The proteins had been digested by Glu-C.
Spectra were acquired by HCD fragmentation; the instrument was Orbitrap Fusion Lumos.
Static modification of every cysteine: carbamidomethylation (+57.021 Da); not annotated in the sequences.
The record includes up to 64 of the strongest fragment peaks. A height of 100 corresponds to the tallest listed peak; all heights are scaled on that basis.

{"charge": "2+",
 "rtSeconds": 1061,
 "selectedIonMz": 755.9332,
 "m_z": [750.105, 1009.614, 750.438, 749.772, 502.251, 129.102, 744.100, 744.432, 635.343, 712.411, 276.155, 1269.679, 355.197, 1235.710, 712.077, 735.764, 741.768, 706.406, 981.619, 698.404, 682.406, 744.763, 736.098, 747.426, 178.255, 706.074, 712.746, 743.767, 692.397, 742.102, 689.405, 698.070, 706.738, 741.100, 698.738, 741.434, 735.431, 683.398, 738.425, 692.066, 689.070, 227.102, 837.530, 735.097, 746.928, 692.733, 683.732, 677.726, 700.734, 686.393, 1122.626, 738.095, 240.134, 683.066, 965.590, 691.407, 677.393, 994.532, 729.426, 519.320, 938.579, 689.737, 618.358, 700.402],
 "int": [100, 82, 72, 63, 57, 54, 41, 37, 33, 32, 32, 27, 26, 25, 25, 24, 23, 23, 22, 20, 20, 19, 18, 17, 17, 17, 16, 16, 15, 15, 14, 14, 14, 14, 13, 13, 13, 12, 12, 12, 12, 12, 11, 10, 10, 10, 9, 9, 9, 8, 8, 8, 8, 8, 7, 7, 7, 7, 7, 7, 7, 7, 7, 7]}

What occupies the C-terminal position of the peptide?
E, that is, glutamate.

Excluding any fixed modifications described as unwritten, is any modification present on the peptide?
Negative.

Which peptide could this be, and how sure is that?
KIPRTLQTAPEKE (99%)

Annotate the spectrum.
mz,ion
276.155,y2
355.197,int PEK
502.251,y4
618.358,b11^2
635.343,y11^2
682.406,b12^2
746.928,precursor-H2O^2
747.426,precursor-NH3^2
837.530,b7
938.579,b8
981.619,a9
1009.614,b9
1235.710,b11
1269.679,y11

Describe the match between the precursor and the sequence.
m/z (calc) = 755.9330; error = +0.2 ppm.

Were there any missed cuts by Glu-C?
The number of missed sites is 1: after E11.

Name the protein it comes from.
Nucleolar complex protein 3 homolog (NOC3L, Q8WTT2), residues 136 to 148.

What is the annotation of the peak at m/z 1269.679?
The ion y11 gives the peak at m/z 1269.679; it corresponds to the last 11 residues (PRTLQTAPEKE), charge 1+.